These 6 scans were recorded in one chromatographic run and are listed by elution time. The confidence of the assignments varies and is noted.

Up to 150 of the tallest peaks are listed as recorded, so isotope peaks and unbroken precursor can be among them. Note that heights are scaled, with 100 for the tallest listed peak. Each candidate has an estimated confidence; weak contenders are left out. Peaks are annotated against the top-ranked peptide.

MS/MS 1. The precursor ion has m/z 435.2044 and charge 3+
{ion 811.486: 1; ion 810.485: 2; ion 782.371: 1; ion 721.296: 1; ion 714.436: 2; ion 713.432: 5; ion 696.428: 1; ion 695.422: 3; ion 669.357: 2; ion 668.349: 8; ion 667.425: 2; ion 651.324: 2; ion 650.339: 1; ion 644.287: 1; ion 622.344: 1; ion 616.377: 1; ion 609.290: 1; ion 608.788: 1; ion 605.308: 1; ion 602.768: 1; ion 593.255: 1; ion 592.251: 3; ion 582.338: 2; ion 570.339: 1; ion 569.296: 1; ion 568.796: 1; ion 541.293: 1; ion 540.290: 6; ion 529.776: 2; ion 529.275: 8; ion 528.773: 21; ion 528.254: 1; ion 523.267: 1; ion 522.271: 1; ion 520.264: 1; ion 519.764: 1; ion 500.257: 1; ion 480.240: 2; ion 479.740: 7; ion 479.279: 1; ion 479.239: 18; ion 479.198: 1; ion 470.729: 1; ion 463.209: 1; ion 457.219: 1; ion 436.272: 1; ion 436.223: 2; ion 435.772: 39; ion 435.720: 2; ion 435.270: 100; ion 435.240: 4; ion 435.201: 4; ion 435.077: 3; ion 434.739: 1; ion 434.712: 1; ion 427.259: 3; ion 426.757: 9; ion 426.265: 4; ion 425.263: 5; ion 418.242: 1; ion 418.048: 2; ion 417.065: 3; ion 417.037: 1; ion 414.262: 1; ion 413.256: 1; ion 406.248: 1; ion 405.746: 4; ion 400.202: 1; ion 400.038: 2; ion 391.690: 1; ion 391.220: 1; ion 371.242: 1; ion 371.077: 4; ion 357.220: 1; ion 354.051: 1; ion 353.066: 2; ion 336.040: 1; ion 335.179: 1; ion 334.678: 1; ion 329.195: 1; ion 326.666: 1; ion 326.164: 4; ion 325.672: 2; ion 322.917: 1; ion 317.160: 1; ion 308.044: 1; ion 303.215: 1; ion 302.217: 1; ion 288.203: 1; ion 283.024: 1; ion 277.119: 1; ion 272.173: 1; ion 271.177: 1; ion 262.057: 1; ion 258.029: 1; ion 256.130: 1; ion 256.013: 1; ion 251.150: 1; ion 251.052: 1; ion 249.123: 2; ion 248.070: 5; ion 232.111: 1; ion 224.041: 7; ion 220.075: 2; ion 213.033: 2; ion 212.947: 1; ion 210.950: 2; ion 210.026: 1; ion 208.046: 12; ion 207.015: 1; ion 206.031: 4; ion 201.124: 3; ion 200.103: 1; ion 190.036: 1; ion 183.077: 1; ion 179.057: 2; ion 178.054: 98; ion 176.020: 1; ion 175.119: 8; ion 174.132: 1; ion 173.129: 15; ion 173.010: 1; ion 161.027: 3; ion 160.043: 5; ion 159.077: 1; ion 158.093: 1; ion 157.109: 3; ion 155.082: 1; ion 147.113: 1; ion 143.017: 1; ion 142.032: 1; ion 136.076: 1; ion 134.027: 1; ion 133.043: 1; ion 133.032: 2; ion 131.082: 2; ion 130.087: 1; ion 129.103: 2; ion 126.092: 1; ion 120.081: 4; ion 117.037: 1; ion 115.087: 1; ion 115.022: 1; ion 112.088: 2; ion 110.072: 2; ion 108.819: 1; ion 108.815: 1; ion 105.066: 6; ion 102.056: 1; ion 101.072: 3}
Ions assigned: y_10^2 528.773, y_9^2 479.239, y_10^2 isotope 529.275, y_1 175.119, y_9^2 isotope 479.740, b_2 248.070, y_1-18 157.109, y_10^2 2nd isotope 529.776, y_9^2 2nd isotope 480.240, imm(R-17) 112.088, a_2 220.075, y_1-17 158.093, imm(C(cam)) 133.043, y_6-17 622.344, y_11^2 608.788, y_3 329.195, y_11^2 isotope 609.290, y_10-18^2 519.764, y_7^2 400.202, y_10-18^2 isotope 520.264, y_7-17 782.371, y_7-17^2 391.690, y_9-17^2 470.729
Sequence: SC[Carbamidomethyl]VSAC[Carbamidomethyl]GPRPGR (highly likely, 85%)
Calculated monoisotopic mass: 1302.5921 Da
Bonds covered: 6 of 11
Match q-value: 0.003
Precursor neutral mass: 1302.591 Da

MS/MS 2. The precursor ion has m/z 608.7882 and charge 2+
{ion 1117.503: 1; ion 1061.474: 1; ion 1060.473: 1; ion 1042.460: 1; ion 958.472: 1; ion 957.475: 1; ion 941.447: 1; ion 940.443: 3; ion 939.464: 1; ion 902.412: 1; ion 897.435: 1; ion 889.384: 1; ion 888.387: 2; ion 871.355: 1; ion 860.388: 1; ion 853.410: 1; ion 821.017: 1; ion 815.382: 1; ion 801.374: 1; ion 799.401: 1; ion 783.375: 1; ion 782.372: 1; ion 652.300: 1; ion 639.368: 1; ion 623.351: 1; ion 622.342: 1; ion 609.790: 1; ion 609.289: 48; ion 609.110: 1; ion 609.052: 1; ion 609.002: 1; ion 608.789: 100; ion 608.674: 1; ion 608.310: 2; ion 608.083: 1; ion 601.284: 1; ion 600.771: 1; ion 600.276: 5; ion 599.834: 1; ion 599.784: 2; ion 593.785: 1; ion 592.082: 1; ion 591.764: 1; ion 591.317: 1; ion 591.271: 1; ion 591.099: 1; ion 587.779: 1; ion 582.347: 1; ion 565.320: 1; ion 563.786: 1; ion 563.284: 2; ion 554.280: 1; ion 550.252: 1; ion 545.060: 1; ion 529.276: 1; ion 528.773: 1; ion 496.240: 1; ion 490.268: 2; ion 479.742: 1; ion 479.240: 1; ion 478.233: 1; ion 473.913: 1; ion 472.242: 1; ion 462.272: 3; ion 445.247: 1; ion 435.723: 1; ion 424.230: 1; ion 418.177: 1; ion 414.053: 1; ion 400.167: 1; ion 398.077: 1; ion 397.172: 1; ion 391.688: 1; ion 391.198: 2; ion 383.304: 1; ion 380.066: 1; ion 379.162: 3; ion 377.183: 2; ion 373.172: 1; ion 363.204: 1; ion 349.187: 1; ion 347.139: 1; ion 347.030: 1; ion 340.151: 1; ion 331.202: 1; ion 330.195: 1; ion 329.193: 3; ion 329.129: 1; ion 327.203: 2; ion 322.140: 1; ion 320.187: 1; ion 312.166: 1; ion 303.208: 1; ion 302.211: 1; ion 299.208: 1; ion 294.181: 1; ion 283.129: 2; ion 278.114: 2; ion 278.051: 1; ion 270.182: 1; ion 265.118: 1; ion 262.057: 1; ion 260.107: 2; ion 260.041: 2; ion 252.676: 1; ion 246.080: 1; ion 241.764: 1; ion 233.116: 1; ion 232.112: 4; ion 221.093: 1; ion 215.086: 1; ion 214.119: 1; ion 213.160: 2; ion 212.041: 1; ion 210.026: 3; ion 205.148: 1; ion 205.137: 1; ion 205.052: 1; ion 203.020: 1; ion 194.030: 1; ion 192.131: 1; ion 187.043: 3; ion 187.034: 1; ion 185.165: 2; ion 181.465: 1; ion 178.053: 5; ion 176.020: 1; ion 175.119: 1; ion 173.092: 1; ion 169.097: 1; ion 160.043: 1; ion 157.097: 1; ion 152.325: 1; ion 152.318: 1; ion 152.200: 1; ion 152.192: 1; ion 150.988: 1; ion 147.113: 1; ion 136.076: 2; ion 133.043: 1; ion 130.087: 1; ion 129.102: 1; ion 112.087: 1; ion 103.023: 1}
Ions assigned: prec^2 608.789, prec-17^2 600.276, a_2 232.112, y_3 329.193, y_9-17 940.443, b_2 260.107, prec-18^2 599.784, b_8 888.387, y_1 175.119, y_9 957.475, y_9-17 isotope 941.447, y_6-17 622.342, y_7-17 782.372, a_1 133.043, y_9^2 479.240, y_8-17 853.410, b_3 347.139, y_8^2 435.723, b_10 1042.460, y_9 isotope 958.472, b_8 isotope 889.384, a_2 isotope 233.116, y_9^2 isotope 479.742, y_7 799.401, imm(R-17) 112.087, b_3-18 329.129, a_8 860.388, y_6 639.368, y_5-17 565.320, b_4-18 400.167, y_5 582.347, y_7-17^2 391.688, y_6^2 320.187, y_7-17 isotope 783.375, y_9-18 939.464, y_3 isotope 330.195, y_10^2 isotope 529.276, b_4 418.177, y_10^2 528.773, y_6-17 isotope 623.351, b_8-17 871.355, y_3-17 312.166
Sequence: C[Carbamidomethyl]VSAC[Carbamidomethyl]GPRPGR (almost certain, 99%)
Calculated monoisotopic mass: 1215.5601 Da
Bonds covered: 8 of 10
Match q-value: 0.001
Precursor neutral mass: 1215.562 Da

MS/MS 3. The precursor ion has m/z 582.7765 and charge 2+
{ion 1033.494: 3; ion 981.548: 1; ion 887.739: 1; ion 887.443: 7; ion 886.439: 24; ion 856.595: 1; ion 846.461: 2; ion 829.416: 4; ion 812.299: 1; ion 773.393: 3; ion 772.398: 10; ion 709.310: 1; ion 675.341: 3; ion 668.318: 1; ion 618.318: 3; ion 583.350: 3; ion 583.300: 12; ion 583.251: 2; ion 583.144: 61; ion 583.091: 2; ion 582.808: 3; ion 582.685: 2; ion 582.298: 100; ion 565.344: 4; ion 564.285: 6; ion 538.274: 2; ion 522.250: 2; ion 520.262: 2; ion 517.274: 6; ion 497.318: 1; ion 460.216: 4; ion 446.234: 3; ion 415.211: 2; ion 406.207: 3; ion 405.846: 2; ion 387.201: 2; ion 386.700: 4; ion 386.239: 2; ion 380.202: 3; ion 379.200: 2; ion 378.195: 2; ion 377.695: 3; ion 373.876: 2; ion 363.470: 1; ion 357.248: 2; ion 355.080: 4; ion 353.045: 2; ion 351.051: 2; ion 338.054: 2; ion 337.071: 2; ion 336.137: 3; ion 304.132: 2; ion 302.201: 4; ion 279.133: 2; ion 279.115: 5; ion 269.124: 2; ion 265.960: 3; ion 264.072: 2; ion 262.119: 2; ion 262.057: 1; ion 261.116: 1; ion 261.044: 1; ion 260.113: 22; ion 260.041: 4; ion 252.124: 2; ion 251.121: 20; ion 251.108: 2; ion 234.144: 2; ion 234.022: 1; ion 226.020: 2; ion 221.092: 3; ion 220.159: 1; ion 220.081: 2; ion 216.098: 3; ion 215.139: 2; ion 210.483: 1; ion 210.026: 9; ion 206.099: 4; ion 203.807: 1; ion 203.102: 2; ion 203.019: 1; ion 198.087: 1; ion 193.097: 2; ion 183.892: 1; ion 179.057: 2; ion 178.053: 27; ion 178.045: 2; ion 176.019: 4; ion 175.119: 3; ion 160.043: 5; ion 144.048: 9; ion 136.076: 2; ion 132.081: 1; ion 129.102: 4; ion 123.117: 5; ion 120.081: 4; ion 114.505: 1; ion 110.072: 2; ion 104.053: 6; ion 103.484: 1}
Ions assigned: y_10 886.439, a_2 251.121, y_8 772.398, y_10 isotope 887.443, y_5 517.274, imm(M) 104.053, b_2 279.115, y_8^2 386.700, imm(F) 120.081, y_9 829.416, y_4 446.234, y_8-18^2 377.695, y_6 618.318, y_7 675.341, y_9-18^2 406.207, b_3 336.137, a_2 isotope 252.124, y_2 203.102, internal FGG 262.119, y_8^2 isotope 387.201, y_9^2 415.211, internal GGPG 269.124, y_8-18^2 isotope 378.195
Sequence: MFGGPGTASRPS (almost certain, 99%)
Calculated monoisotopic mass: 1163.5393 Da
Bonds covered: 8 of 11
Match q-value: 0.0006
Precursor neutral mass: 1163.538 Da

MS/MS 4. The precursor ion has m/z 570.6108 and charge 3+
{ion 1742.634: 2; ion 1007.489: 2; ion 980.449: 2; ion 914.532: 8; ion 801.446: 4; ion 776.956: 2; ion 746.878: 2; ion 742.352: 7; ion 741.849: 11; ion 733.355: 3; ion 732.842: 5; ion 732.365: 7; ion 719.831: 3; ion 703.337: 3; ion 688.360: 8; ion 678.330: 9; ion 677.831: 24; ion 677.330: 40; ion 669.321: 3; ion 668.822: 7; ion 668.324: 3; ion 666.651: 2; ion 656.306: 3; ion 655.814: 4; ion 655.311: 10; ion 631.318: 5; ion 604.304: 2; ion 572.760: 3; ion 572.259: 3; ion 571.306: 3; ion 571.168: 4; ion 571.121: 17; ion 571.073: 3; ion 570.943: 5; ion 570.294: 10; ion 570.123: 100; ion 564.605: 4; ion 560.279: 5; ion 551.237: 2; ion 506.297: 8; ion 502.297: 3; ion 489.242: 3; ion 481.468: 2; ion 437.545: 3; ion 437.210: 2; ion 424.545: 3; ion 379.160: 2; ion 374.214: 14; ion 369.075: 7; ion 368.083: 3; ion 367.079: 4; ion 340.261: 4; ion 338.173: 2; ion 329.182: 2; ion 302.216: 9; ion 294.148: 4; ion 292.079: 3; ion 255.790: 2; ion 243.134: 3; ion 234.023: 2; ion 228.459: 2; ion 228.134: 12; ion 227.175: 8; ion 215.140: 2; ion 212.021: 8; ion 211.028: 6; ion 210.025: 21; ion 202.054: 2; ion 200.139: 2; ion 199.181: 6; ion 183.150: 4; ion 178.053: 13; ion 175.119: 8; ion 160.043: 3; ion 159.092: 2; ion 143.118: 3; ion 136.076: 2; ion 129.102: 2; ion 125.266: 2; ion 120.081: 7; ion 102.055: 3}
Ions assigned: y_3 374.214, b_3 228.134, y_13^2 741.849, y_1 175.119, imm(F) 120.081, y_7 732.365, y_13^2 isotope 742.352, y_5 560.279, y_6 631.318, y_13-18^2 732.842, prec-18^3 564.605, y_4 489.242, b_7 703.337, b_4 379.160, y_9 1007.489, a_3 200.139
Sequence: GGLEPINFQTAADQAR plus a sodium ion in place of a proton (+21.982 Da), site not determined (highly likely, 90%)
Precursor neutral mass: 1708.811 Da

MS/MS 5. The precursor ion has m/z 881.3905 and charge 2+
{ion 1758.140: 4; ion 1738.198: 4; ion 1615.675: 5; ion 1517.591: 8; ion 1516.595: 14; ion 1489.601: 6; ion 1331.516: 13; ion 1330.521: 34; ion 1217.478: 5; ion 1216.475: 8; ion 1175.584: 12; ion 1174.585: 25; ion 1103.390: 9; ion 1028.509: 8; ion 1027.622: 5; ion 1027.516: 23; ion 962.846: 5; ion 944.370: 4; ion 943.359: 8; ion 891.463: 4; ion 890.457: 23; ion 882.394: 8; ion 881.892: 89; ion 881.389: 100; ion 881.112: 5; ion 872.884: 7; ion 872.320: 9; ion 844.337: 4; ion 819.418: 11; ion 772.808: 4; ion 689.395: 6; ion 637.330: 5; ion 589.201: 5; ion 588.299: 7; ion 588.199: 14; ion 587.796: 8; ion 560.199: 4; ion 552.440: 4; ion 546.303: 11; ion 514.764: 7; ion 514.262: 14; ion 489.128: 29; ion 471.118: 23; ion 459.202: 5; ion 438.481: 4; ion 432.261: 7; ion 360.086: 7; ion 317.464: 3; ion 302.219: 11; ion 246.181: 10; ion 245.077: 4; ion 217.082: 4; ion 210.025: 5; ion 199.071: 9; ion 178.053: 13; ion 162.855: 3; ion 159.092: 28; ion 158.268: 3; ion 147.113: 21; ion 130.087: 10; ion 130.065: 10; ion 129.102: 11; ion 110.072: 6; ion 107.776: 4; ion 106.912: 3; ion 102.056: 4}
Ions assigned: prec^2 881.389, prec^2 isotope 881.892, b_11 1330.521, b_4 489.128, imm(W) 159.092, y_9 1174.585, y_7 890.457, b_4-18 471.118, y_8 1027.516, y_1 147.113, y_8^2 514.262, b_12 1516.595, b_5 588.199, b_11 isotope 1331.516, y_9 isotope 1175.584, y_6 819.418, y_1-18 129.102, y_4 546.303, y_1-17 130.087, y_2 246.181, internal ES-18 199.071, b_7 872.320, b_9 1103.390, prec^2 2nd isotope 882.394, y_9^2 587.796, b_12 isotope 1517.591, b_8 943.359, b_10 1216.475, y_8^2 isotope 514.764, y_3 432.261, y_9^2 isotope 588.299, prec-17^2 872.884, b_3 360.086, imm(H) 110.072, b_13 1615.675, y_10^2 637.330, b_10 isotope 1217.478, internal AC[Carbamidomethyl]IN 459.202, b_5 isotope 589.201, a_5 560.199, imm(E) 102.056, b_8 isotope 944.370, internal ES 217.082, y_7 isotope 891.463
Sequence: C[Pyro-carbamidomethyl]ESEVFHAC[Carbamidomethyl]INWVK (more likely than not, 70%)
Precursor neutral mass: 1760.766 Da

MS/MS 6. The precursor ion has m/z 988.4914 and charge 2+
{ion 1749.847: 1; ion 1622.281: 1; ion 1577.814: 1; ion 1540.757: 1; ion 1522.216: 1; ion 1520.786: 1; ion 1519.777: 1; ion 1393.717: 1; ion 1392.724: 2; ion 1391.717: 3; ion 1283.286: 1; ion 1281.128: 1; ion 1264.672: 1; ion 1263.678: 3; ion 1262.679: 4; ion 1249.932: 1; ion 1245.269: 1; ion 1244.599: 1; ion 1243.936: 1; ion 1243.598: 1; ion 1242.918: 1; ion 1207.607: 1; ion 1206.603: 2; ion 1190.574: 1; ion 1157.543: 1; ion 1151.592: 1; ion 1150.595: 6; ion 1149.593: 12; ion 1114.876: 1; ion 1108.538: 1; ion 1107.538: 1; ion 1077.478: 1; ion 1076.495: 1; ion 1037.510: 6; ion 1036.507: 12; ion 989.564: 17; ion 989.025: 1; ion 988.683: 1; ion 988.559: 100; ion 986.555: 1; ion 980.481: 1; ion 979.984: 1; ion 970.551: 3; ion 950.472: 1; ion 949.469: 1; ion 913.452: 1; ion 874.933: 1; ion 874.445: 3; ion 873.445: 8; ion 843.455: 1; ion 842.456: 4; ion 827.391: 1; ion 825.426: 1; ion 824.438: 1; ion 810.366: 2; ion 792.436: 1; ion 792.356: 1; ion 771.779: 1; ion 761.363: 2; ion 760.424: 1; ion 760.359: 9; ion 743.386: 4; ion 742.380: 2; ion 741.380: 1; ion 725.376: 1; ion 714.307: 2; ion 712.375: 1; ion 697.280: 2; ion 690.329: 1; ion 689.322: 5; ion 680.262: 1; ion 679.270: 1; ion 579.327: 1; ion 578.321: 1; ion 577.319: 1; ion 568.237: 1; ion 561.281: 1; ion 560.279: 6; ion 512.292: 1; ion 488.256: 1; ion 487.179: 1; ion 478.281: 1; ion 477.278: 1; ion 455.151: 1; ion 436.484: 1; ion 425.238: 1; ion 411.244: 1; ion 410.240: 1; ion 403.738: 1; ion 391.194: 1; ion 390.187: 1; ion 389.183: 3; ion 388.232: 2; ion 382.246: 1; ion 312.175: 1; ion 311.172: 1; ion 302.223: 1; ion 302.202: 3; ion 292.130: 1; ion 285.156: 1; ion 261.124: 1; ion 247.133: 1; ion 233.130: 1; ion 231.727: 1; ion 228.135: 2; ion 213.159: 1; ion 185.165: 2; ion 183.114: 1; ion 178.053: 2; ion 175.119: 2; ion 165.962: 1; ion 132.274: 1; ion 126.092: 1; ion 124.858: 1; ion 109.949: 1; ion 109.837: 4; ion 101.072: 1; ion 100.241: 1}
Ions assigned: no assignments
Sequence: none found
Precursor neutral mass: 1974.968 Da

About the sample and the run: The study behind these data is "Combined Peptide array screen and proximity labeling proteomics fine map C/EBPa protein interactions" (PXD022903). Material from Homo sapiens was analysed. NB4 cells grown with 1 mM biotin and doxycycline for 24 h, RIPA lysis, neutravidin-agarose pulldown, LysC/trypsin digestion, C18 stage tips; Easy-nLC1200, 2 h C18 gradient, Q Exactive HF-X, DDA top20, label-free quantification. The sample: strain: NB4; material: cells; genotype: BirA* ligase only (control); extract: neutravidin pulldown of biotinylated proteins; method: BioID, label-free DDA, Q Exactive HF-X. Proteins were digested with trypsin. The fragments were produced by HCD.